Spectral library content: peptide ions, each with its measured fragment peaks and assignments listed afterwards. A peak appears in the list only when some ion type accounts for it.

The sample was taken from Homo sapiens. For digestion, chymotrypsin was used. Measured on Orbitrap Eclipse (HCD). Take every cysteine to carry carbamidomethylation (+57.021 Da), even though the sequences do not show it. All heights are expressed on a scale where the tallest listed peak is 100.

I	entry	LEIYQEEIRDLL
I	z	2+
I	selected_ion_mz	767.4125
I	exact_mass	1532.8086
m/z  Intensity  Ion
136.075  18  Imm-Y
215.139  35  a2
243.134  100  b2
356.217  17  b3
516.316  13  y4
629.398  23  y5
887.483  32  y7
998.518  19  y8-17
1015.541  53  y8
1178.605  88  y9
1289.646  16  b10
1291.688  29  y10
Posterior probability: 99%